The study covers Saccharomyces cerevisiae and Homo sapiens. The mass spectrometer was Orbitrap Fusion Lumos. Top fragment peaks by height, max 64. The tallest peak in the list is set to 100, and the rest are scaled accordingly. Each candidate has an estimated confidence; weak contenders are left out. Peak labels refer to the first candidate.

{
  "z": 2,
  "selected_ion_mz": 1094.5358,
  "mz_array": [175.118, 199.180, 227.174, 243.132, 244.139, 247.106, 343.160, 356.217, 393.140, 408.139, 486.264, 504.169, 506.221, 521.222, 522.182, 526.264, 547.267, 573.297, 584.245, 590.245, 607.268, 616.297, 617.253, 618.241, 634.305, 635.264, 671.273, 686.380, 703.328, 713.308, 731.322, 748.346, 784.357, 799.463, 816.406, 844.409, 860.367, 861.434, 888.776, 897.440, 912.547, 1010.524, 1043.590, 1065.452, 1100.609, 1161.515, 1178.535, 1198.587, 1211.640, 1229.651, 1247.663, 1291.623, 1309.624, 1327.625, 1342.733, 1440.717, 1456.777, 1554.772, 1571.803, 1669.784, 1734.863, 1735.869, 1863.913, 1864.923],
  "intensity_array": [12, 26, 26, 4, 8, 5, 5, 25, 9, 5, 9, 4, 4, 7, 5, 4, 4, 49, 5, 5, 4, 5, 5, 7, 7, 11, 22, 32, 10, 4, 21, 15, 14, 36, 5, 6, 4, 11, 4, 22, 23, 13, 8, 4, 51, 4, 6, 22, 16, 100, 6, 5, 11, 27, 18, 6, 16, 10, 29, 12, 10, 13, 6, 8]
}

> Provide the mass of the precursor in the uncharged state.
2187.057 Da, where the mass equals 2 times (m/z − 1.00728).

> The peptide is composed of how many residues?
Its length is 18 residues.

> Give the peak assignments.
175.118 = y1 | 584.245 = y4 | 671.273 = y5 | 784.357 = y6 | 897.440 = y7 | 1010.524 = y8 | 1198.587 = y10 | 1327.625 = y11 | 1440.717 = y12 | 1669.784 = y14 | 227.174 = b2 | 356.217 = b3 | 634.305 = b5 | 748.346 = b6 | 861.434 = b7 | 1178.535 = b10 | 1291.623 = b11 | 244.139 = y2-98 | 486.264 = y4-98 | 573.297 = y5-98 | 686.380 = y6-98 | 799.463 = y7-98 | 912.547 = y8-98 | 1043.590 = y9-98 | 1100.609 = y10-98 | 1229.651 = y11-98 | 1309.624 = y11-18 | 1342.733 = y12-98 | 1456.777 = y13-98 | 1571.803 = y14-98 | 1734.863 = y15-98 | 1863.913 = y16-98 | 616.297 = b5-18 | 731.322 = b6-17 | 844.409 = b7-17 | 1161.515 = b10-17 | 199.180 = a2 | 243.132 = int. LE | 343.160 = int. DNI | 393.140 = int. YDN | 408.139 = int. EYD | 506.221 = int. YDNI | 521.222 = int. LEYD | 522.182 = int. EYDN | 1735.869 = y15-98 13C | 1864.923 = y16-98 13C

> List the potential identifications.
LLEYDNIEGMILLSELS[+79.9663]R
ID confidence: 0.99

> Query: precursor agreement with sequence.
Calculated m/z: 1094.5340; error: +1.6 ppm.